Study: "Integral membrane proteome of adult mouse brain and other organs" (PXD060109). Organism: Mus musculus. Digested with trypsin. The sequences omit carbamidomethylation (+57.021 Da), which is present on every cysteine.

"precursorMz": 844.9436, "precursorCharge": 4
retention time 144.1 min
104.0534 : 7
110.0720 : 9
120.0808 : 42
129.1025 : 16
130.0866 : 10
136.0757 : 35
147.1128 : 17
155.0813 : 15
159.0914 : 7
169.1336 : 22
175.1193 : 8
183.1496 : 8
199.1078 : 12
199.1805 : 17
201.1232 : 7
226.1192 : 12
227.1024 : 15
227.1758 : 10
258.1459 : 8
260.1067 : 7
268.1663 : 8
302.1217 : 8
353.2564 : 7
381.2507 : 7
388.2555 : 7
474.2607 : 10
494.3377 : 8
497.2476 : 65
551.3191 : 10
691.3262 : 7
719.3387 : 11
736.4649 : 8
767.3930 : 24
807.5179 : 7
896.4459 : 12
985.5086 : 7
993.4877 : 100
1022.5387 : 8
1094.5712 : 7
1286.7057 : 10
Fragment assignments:
147.1128 y1
388.2555 y3
551.3191 y4
767.3930 y6
896.4459 y7
993.4877 y8
497.2476 y8(2+)
227.1758 b2
381.2507 b4
494.3377 b5
736.4649 b7
1286.7057 b13
1022.5387 b19(2+)
1094.5712 b21(2+)
129.1025 y1-H2O
130.0866 y1-NH3
258.1459 y2-NH3
199.1805 a2
353.2564 a4
155.0813 internal GP
199.1078 internal PE-CO
227.1024 internal PE
268.1663 internal LGP
110.0720 immonium H
120.0808 immonium F
136.0757 immonium Y
Call: LLGPLLEAYSSAAIFVHNFSGPVPESEYLQK (fairly high)
Modifications: none
Monoisotopic mass: 3375.7391 Da
Matched intensity: 79%
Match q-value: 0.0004
Source protein: Glycerol-3-phosphate acyltransferase 1, mitochondrial (Gpam, Q61586)
Position in protein: 723-753
Protein's organism: Mus musculus
Neutral mass: 3375.745 Da